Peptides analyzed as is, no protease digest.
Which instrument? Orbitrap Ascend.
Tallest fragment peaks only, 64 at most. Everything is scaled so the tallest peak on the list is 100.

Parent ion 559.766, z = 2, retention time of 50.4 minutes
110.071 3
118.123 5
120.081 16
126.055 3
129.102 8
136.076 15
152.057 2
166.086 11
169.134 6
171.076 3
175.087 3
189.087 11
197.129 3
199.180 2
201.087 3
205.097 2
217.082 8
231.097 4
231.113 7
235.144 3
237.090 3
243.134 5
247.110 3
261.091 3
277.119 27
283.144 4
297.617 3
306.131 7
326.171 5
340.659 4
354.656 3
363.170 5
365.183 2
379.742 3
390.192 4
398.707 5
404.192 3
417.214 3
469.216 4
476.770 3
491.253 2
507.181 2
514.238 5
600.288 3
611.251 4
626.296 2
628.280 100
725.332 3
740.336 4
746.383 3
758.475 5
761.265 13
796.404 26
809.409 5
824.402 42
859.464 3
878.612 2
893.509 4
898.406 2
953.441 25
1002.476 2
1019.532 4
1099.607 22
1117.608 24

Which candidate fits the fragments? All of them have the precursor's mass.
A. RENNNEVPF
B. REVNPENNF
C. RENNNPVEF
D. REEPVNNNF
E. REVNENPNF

C
b and y ions matched: 5 for A, 2 for B, 8 for C, 2 for D and 2 for E.

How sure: 99%
Peaks accounted for: 166.086 (y1); 491.253 (y4); 514.238 (b4); 628.280 (b5); 725.332 (b6); 363.170 (b6(2+)); 824.402 (b7); 953.441 (b8); 277.119 (y2-18); 611.251 (b5-17); 306.131 (b5-17(2+)); 354.656 (b6-17(2+)); 404.192 (b7-17(2+)); 600.288 (a5); 796.404 (a7); 169.134 (int PV-28); 197.129 (int PV); 326.171 (int PVE); 120.081 (imm(F))